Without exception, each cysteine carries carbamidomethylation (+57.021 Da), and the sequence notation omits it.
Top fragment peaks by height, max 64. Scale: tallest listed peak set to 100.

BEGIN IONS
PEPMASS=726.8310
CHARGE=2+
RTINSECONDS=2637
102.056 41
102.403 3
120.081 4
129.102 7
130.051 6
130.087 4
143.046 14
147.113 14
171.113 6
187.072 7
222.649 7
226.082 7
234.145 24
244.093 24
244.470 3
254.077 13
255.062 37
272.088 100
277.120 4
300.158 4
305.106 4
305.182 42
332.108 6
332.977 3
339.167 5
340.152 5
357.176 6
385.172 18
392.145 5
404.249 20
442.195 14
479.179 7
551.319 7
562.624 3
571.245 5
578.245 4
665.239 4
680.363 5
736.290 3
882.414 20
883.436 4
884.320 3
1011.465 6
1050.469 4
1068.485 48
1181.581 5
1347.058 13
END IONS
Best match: (+27.99)-NELGESDEFVASK (high)
Formula: C61H93N15O26
Calculated monoisotopic mass: 1451.6416 Da
Share of listed intensity explained: 87%
Bond coverage: 11 of 12
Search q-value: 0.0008
Species: Sordaria macrospora
Neutral mass: 1451.647 Da
Order not fixed by the main ion series: S6-D7
Annotation: 102.056 = E immonium; 120.081 = F immonium; 129.102 = y1-H2O; 130.087 = y1-NH3; 143.046 = b1; 147.113 = y1; 171.113 = internal LG; 187.072 = internal GE; 234.145 = y2; 244.093 = a2; 254.077 = b2-H2O; 255.062 = b2-NH3; 272.088 = b2; 277.120 = internal EF; 300.158 = internal ELG; 305.182 = y3; 332.108 = internal ESD; 357.176 = a3; 385.172 = b3; 392.145 = internal DEF; 404.249 = y4; 442.195 = b4; 479.179 = internal SDEF; 551.319 = y5; 680.363 = y6; 882.414 = y8; 884.320 = b8-H2O; 1011.465 = y9; 1050.469 = y10-H2O; 1068.485 = y10; 1181.581 = y11

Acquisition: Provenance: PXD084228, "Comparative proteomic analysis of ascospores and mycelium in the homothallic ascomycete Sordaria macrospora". The sample was prepared from Sordaria macrospora. Conditions of this sample: genotype: wild type; medium: SWG medium. Enzyme: trypsin. Instrument: Q Exactive HF, HCD.